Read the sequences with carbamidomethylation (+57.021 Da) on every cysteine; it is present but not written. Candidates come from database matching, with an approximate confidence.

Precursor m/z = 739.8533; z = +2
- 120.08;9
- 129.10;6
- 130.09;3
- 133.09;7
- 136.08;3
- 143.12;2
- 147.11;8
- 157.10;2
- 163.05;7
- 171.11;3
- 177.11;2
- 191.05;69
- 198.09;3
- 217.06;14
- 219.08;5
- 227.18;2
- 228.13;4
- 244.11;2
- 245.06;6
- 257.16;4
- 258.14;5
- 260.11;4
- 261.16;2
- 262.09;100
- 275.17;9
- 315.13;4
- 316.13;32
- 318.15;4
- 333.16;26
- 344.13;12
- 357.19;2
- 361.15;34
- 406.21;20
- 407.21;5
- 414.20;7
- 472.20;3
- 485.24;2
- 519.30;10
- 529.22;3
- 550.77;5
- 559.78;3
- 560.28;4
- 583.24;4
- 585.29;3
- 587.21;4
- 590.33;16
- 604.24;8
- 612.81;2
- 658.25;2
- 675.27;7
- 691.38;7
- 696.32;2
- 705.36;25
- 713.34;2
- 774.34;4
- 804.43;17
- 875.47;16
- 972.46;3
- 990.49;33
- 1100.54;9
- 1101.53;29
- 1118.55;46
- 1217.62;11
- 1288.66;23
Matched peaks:
147.11 → y1 +K
275.17 → y2 +Q
406.21 → y3 +M
519.30 → y4 +L
590.33 → y5 +A
705.36 → y6 +D
804.43 → y7 +V
875.47 → y8 +A
990.49 → y9 +D
1118.55 → y10 +Q
559.78 → y10++
1217.62 → y11 +V
1288.66 → y12 +A
191.05 → b1 +(+43.01)-M(+15.99)
262.09 → b2 +A
361.15 → b3 +V
604.24 → b5 +QD
675.27 → b6 +A
774.34 → b7 +V
129.10 → y1-H2O
130.09 → y1-NH3
257.16 → y2-H2O
258.14 → y2-NH3
1100.54 → y10-H2O
1101.53 → y10-NH3
550.77 → y10-H2O++
198.09 → b2-CH4SO
587.21 → b5-NH3
658.25 → b6-NH3
163.05 → a1
333.16 → a3
143.12 → int(AV-CO)
171.11 → int(AV)
228.13 → int(VQ)
260.11 → int(MQ)
315.13 → int(QDA)
414.20 → int(AVQD)
560.28 → y10++ iso1
Proposed sequence: (+43.01)-M(+15.99)AVQDAVDALMQK (99%)
Modifications: carbamylation on the N-terminus and oxidation on M1; Molecular formula: C60H103N17O22S2; Precursor mass error: +1.0 ppm; Cleavages seen: 12 of 12; From protein: Ran GTPase-activating protein 1 (RANGAP1, P46060); Protein positions: 488-500; Species: Homo sapiens; Measured neutral mass: 1477.692 Da; Order not shown by the fragments: none

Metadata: Organism: Homo sapiens. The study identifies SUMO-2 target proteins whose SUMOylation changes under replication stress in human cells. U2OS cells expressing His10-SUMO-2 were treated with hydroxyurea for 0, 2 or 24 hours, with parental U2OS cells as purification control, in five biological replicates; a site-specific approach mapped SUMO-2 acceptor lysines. Sample conditions: strain: U2OS; treatment: hydroxyurea; time: 24 h; extract: His10-SUMO-2 conjugate purification (denaturing). Digestion protease: trypsin. Fragmentation mode: HCD.